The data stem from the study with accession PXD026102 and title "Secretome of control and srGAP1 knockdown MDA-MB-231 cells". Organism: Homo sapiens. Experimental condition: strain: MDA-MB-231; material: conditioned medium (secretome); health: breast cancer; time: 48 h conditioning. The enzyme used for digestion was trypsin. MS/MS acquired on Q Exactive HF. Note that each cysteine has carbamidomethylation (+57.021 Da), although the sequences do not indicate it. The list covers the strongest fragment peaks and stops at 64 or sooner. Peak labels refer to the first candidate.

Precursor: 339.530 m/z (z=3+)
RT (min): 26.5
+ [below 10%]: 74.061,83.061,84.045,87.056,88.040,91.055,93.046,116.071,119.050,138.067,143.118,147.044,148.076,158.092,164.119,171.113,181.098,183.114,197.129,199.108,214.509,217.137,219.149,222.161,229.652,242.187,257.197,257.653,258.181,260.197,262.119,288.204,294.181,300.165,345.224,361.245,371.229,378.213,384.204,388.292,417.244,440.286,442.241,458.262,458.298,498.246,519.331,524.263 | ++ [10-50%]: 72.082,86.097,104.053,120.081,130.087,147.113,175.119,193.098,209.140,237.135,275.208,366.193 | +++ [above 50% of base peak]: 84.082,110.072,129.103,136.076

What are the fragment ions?
147.113 (y1); 74.061 (y1++); 275.208 (y2); 388.292 (y3); 519.331 (y4); 237.135 (b2); 384.204 (b3); 498.246 (b4); 129.103 (y1-H2O); 130.087 (y1-NH3); 257.197 (y2-H2O); 258.181 (y2-NH3); 366.193 (b3-H2O); 209.140 (a2); 242.187 (internal-LK); 262.119 (internal-FN); 72.082 (imm V); 84.082 (imm K-NH3); 86.097 (imm L/I); 87.056 (imm N); 104.053 (imm M); 110.072 (imm H); 120.081 (imm F)

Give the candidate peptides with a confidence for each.
1. HVFNMLKK (confidence 0.99)

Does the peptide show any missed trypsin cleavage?
Total missed: 1 (after K7).

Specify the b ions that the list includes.
b2, b3 and b4.

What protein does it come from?
Amyloid-beta precursor protein (APP, P05067), residues 489 to 496.